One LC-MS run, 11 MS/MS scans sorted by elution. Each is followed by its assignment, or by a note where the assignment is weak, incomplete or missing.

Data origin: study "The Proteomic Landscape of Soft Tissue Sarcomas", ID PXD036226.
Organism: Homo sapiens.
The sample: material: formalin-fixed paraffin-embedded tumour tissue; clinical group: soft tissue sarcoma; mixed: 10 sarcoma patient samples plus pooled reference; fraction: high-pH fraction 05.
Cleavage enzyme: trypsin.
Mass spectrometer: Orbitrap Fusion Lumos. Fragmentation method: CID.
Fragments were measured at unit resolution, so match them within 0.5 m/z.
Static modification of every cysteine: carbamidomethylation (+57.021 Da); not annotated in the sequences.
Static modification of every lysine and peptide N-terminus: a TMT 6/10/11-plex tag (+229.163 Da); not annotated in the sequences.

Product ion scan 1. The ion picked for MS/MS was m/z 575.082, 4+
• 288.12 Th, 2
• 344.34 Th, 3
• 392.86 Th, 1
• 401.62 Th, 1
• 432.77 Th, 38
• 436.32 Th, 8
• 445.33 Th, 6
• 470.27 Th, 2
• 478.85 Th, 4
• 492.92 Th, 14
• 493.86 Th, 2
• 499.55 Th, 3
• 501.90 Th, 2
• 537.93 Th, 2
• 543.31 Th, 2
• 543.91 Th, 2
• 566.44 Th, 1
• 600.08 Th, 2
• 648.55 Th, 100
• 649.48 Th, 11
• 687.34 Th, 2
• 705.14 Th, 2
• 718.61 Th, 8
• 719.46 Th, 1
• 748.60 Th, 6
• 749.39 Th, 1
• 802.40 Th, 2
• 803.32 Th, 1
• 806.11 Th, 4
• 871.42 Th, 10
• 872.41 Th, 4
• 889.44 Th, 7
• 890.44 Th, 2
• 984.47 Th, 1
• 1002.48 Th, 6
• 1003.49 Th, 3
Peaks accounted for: 432.77 y9^3 | 436.32 b6-H2O^2 | 492.92 b7-H2O^2 | 499.55 y11^3 | 543.31 y7^2 | 600.08 y8^2 | 648.55 y9^2 | 687.34 b4 | 705.14 y10^2 | 748.60 y11^2 | 802.40 b5 | 806.11 y12^2 | 871.42 b6-H2O | 889.44 b6 | 890.44 b6 isotope | 1002.48 b7 | 1003.49 b7 isotope
ID: ETNLDSLPLVD(me)THSKR, probability 60%; ETNLDSLPLVDTHSKR(me), probability 25%
The site of the modification is ambiguous.

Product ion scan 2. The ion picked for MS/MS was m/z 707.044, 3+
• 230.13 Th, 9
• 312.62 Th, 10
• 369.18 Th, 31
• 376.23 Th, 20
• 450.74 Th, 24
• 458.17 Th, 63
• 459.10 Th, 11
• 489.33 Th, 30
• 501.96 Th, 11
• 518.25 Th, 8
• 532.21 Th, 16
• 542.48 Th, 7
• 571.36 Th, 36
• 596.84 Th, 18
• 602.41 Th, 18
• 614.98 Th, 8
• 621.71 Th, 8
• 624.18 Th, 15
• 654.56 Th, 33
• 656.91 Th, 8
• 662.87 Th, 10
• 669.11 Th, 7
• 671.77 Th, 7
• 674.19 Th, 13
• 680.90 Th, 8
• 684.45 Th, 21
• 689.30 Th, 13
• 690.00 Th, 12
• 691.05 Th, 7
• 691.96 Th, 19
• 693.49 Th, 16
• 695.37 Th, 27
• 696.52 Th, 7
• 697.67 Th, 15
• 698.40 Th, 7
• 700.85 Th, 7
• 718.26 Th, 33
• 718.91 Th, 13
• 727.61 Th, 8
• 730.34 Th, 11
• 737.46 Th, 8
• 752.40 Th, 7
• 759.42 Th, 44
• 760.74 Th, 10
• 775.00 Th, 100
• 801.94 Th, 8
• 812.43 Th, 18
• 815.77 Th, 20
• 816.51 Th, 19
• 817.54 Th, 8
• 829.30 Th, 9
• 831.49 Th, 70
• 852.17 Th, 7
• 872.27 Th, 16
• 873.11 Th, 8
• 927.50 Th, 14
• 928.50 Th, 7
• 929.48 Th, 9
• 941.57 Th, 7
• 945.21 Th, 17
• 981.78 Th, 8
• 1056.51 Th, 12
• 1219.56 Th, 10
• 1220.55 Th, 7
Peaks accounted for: 312.62 b3^2 | 369.18 b4^2 | 450.74 b5^2 | 458.17 y4 | 459.10 y4 isotope | 532.21 b6^2 | 571.36 y5 | 596.84 b7^2 | 624.18 b3 | 654.56 b8^2 | 684.45 y6 | 691.96 y11^2 | 718.26 b9^2 | 737.46 b4 | 775.00 b10^2 | 812.43 y7 | 831.49 b11^2 | 927.50 y8 | 928.50 y8 isotope | 929.48 b13^2 | 1056.51 y9 | 1219.56 y10 | 1220.55 y10 isotope
ID: EQHLYYQ(deam)DQLLPVSR, probability 99%

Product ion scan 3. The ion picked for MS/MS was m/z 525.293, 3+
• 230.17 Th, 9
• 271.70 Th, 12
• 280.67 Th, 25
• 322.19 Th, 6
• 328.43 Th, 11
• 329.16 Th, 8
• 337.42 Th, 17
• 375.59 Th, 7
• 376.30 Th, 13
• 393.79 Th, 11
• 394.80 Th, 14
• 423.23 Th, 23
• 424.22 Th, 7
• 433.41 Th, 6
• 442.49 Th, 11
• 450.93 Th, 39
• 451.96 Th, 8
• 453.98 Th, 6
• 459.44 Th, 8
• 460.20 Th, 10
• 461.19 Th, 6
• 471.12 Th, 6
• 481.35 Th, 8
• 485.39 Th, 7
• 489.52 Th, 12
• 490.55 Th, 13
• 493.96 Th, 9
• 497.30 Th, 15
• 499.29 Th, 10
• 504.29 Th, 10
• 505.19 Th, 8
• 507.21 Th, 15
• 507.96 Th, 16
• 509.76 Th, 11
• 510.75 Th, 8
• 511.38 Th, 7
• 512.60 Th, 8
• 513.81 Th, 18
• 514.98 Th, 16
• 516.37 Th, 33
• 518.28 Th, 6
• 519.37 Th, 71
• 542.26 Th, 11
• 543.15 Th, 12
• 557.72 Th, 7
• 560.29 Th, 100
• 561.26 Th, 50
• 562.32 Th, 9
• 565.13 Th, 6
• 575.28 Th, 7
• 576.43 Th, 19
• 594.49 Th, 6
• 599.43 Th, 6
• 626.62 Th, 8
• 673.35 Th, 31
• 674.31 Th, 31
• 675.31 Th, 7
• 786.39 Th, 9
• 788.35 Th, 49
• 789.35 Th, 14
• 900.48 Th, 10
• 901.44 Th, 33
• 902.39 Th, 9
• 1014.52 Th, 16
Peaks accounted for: 280.67 y4^2 | 322.19 y2 | 337.42 y5^2 | 393.79 y6^2 | 394.80 b5^2 | 423.23 y3 | 424.22 y3 isotope | 450.93 y7^2 | 460.20 b2 | 507.21 y8^2 | 507.96 b7^2 | 519.37 precursor-H2O^3 | 542.26 y4-H2O | 543.15 b3-H2O or y4-NH3 | 557.72 y9^2 | 560.29 y4 | 576.43 b8^2 | 673.35 y5 | 674.31 b4 | 675.31 b4 isotope | 786.39 y6 | 788.35 b5 | 789.35 b5 isotope | 900.48 y7 | 901.44 b6 | 902.39 b6 isotope | 1014.52 b7
ID: DN(deam)TINLIHTFR, probability 95%

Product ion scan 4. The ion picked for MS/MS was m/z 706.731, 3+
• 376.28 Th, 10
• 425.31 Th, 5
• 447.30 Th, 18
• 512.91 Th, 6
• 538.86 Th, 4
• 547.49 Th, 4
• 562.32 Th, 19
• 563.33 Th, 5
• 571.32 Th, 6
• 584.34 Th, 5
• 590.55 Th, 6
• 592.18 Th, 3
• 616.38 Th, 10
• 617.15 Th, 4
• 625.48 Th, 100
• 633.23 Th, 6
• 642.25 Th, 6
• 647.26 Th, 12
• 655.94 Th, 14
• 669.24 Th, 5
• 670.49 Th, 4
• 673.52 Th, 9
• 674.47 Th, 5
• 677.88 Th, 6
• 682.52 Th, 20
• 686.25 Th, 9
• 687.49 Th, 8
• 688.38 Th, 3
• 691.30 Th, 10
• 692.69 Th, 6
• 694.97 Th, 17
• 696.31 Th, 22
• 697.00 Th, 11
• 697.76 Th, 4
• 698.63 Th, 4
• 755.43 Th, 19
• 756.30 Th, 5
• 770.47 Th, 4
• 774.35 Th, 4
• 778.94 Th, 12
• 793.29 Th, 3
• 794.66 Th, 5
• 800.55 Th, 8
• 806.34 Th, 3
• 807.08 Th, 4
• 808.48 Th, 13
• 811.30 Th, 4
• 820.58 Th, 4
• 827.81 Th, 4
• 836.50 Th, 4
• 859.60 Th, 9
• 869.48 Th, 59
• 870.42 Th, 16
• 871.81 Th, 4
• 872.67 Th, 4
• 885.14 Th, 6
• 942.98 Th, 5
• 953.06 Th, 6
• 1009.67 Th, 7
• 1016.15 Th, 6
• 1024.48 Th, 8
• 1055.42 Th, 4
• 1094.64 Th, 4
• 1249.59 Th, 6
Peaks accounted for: 376.28 y1 | 447.30 y2 | 512.91 y7^2 | 562.32 y3 | 563.33 y3 isotope | 571.32 b3 | 616.38 y9-H2O^2 | 625.48 y9^2 | 655.94 b10^2 | 673.52 y10-H2O^2 | 682.52 y10^2 | 691.30 y4-H2O | 696.31 b11-H2O^2 | 755.43 b5 | 756.30 b5 isotope | 774.35 y12^2 | 778.94 b12^2 | 808.48 y5 | 836.50 b13^2 | 869.48 b6 | 870.42 b6 isotope | 1024.48 y7 | 1094.64 b8 | 1249.59 y9
ID: NQVALNPQN(deam)TVFDAK, probability 95%

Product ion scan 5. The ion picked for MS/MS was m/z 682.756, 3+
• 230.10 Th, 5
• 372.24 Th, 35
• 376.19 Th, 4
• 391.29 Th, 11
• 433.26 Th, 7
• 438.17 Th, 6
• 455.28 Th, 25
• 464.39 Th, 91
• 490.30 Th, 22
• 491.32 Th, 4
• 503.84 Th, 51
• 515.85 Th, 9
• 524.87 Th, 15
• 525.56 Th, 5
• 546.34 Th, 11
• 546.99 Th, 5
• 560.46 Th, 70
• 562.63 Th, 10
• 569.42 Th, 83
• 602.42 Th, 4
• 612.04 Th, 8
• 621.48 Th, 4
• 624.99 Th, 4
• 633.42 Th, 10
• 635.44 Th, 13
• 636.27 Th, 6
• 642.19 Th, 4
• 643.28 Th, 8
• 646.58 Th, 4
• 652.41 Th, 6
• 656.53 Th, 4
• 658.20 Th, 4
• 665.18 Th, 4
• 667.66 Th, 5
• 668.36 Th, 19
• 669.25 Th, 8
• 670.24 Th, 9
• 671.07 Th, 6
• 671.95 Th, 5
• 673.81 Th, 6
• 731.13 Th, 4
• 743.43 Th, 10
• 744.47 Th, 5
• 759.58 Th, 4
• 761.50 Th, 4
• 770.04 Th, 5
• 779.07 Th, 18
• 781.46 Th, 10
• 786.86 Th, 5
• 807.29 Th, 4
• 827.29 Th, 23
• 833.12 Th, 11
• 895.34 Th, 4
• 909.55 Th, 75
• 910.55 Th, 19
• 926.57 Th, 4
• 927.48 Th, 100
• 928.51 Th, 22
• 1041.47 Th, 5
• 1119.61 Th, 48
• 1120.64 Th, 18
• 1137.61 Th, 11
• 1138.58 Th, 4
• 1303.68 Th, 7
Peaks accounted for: 372.24 y6^2 | 376.19 y1 | 391.29 b5^2 | 433.26 y2 | 464.39 y8^2 | 490.30 y3 | 491.32 y3 isotope | 503.84 b7^2 | 560.46 b8^2 | 569.42 y10^2 | 633.42 y11^2 | 643.28 b10-H2O^2 | 652.41 b10^2 | 668.36 b4 | 669.25 b4 isotope | 743.43 y6 | 744.47 y6 isotope | 770.04 b13-H2O^2 | 779.07 b13^2 or y14-H2O^2 | 781.46 b5 | 909.55 b6 | 910.55 b6 isotope | 927.48 y8 | 928.51 y8 isotope | 1119.61 b8 | 1120.64 b8 isotope | 1137.61 y10 | 1138.58 y10 isotope | 1303.68 b10
ID: LQ(deam)PVLQPLPSPGVGGK, probability 75%

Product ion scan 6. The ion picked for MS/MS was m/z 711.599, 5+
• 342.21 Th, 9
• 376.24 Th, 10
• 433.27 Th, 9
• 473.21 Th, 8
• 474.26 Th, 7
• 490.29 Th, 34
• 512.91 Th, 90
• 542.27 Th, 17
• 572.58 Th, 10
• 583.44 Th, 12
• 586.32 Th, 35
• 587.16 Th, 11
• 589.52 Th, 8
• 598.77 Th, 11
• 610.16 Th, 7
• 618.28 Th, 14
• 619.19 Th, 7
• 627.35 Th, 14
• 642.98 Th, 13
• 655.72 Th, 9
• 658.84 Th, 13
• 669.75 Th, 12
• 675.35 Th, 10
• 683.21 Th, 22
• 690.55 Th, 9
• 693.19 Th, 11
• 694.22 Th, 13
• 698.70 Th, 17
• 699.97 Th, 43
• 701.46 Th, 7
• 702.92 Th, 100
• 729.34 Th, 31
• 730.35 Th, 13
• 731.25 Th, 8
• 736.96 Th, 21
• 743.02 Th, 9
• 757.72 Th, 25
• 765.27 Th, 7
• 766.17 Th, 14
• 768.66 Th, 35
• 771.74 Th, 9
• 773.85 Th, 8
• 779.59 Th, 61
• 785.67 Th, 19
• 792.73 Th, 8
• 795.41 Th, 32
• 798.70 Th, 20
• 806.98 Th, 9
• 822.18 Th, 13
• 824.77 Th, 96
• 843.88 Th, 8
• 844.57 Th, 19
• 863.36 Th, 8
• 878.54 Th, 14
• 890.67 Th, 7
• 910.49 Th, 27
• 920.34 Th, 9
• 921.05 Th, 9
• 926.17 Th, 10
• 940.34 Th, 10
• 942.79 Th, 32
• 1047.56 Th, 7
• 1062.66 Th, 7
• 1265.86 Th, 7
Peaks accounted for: no assignments
ID: not identified

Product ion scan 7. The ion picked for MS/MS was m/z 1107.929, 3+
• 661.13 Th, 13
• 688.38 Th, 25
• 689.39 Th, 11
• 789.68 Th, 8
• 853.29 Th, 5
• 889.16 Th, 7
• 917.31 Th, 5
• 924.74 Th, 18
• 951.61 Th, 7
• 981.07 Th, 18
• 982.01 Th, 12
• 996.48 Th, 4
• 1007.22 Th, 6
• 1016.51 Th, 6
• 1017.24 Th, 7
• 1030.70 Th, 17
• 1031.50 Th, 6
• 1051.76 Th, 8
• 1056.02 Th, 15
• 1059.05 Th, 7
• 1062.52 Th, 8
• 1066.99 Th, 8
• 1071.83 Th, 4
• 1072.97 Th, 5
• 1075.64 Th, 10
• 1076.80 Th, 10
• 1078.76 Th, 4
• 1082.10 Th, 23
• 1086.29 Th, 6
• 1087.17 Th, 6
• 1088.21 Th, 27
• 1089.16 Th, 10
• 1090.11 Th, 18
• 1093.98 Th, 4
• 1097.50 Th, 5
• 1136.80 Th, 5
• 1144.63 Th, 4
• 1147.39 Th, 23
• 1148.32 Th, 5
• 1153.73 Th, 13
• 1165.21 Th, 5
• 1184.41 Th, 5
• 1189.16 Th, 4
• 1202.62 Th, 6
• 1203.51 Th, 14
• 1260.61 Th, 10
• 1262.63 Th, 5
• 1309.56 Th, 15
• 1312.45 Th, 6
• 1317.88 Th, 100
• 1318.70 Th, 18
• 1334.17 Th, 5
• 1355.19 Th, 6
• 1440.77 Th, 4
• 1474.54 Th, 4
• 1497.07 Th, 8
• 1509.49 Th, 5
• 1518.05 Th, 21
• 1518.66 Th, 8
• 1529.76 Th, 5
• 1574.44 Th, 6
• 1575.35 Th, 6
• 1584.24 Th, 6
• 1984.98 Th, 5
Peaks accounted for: no assignments
ID: no confident match

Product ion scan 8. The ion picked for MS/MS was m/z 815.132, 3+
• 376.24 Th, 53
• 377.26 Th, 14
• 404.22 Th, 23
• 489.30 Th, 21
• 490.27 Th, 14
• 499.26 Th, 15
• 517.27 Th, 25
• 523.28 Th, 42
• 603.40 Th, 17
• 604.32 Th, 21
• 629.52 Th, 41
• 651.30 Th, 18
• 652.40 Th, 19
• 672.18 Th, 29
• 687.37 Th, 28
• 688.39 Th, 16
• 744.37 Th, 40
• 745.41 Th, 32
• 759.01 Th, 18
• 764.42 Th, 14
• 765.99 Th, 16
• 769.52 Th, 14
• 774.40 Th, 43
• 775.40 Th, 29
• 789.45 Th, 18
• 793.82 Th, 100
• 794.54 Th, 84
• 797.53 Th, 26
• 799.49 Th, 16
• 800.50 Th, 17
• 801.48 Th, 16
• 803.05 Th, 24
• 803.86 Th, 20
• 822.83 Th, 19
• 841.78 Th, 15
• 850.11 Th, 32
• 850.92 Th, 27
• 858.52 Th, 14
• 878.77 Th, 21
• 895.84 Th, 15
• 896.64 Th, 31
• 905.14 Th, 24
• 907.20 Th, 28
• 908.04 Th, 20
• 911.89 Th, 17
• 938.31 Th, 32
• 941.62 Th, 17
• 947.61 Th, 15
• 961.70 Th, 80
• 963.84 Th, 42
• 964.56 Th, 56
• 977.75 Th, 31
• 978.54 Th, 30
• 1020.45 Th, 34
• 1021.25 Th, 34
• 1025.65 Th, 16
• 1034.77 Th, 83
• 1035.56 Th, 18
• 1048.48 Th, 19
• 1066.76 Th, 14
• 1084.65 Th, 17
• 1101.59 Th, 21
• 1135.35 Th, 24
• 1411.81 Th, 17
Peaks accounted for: 404.22 y3 | 499.26 b3 | 517.27 y4 | 672.18 b11^2 | 687.37 y6 | 688.39 y6 isotope | 744.37 y7 | 774.40 b6 | 793.82 b13^2 | 850.11 b14^2 | 878.77 b15^2 | 907.20 b16^2 | 963.84 b17^2 | 1020.45 b18^2 | 1101.59 b9
ID: VGIGAFPTEQINEIGGLLQTR isolated at M+1, probability 85%

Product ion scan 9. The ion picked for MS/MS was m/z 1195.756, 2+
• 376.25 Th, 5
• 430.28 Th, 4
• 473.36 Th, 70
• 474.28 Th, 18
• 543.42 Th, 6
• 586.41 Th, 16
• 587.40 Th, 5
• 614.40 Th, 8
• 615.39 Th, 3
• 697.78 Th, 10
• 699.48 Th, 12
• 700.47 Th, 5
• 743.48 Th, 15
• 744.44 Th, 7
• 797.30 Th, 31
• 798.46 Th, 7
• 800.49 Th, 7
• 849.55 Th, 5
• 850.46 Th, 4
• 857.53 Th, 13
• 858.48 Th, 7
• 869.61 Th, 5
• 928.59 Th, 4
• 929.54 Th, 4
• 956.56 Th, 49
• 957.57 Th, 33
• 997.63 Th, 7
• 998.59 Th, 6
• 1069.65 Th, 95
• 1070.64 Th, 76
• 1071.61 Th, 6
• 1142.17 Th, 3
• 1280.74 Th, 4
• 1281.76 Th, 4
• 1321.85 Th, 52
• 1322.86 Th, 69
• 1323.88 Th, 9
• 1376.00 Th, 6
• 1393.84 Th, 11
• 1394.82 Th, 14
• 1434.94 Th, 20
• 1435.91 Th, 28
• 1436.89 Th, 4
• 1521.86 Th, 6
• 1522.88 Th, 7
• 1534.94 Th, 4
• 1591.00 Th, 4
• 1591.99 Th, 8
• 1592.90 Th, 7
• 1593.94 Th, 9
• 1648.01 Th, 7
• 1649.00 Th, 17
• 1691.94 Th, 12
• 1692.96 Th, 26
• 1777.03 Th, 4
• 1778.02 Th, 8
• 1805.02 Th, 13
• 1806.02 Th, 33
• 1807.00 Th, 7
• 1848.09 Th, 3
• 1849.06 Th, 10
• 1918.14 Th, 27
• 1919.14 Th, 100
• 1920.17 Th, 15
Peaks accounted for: 376.25 y1 | 430.28 b2 | 473.36 y2 | 474.28 y2 isotope | 543.42 b3 | 586.41 y3 | 587.40 y3 isotope | 614.40 b4 | 615.39 b4 isotope | 699.48 y4 | 700.47 y4 isotope | 743.48 b5 | 744.44 b5 isotope | 800.49 b6 | 857.53 b7 | 858.48 b7 isotope | 869.61 y6 | 928.59 a8 | 956.56 b8 | 957.57 b8 isotope | 997.63 y7 | 998.59 y7 isotope | 1069.65 b9 | 1070.64 b9 isotope | 1280.74 b11 | 1281.76 b11 isotope | 1321.85 y10 | 1393.84 b12 | 1434.94 y11 | 1521.86 b13 | 1522.88 b13 isotope | 1591.00 y13 | 1592.90 b14 | 1648.01 y14 | 1691.94 b15 | 1805.02 b16 | 1848.09 y16 | 1918.14 b17
ID: VTIAQ(deam)GGVLPNIQAVLLPK, probability 99%

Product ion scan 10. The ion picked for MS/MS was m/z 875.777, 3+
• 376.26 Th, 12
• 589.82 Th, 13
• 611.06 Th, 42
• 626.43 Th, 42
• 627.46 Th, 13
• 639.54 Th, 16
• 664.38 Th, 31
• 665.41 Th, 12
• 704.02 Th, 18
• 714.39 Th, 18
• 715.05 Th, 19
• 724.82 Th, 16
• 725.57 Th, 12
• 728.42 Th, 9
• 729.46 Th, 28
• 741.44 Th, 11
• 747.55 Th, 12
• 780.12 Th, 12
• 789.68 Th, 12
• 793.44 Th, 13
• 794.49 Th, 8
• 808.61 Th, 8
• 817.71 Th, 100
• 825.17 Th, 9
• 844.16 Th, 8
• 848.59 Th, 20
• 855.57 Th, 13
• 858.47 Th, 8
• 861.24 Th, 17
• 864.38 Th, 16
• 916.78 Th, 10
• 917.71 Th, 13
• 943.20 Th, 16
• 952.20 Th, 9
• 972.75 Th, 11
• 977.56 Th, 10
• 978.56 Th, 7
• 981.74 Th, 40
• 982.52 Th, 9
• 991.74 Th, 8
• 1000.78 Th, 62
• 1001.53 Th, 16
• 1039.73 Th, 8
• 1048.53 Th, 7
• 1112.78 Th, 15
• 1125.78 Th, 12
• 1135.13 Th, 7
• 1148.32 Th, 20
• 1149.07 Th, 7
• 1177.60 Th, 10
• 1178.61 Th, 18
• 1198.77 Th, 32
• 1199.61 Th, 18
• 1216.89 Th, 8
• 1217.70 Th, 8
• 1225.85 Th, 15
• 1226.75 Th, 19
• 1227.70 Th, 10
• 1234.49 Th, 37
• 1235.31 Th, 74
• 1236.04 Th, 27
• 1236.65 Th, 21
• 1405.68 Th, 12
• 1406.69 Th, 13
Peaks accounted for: 376.26 y1 | 626.43 y3 | 627.46 y3 isotope | 664.38 b4 | 665.41 b4 isotope | 714.39 b11^2 | 724.82 y10^2 | 741.44 y4 | 789.68 y11^2 | 793.44 b5 | 794.49 b5 isotope | 825.17 y12^2 | 864.38 b6 | 943.20 b15^2 | 977.56 b7 | 978.56 b7 isotope | 981.74 y15^2 | 991.74 b16-H2O^2 | 1000.78 b16^2 | 1048.53 b8 | 1112.78 y17^2 | 1125.78 b18^2 | 1148.32 y18^2 | 1177.60 b9 | 1198.77 y8 | 1199.61 y8 isotope
ID: TAFDEAIAELDTLNEDSYK, carrying a sodium ion in place of a proton (+21.982 Da) at an undetermined site, probability 90%

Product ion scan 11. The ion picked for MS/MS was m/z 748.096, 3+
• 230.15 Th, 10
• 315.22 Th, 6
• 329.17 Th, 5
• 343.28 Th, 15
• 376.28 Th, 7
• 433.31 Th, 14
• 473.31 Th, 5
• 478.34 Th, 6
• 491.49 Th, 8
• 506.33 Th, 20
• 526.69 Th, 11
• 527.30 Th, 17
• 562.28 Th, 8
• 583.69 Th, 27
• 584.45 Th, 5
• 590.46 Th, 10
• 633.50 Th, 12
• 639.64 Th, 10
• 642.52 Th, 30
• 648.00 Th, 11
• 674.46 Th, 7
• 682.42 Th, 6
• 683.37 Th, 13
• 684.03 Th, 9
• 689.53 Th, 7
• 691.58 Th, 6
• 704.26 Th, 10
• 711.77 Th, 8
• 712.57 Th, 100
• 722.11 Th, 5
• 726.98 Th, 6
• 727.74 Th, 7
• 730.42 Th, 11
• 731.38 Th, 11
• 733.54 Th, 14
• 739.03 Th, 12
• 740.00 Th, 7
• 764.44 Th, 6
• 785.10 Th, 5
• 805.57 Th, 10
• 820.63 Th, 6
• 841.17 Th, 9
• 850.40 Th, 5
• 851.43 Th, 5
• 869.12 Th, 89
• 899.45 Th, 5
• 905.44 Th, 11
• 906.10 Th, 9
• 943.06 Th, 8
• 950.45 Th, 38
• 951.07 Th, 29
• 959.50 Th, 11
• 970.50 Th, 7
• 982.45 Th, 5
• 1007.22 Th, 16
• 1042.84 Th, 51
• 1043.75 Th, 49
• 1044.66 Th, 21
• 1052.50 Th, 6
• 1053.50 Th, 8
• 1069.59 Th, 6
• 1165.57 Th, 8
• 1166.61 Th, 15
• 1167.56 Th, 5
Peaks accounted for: no assignments
ID: no confident match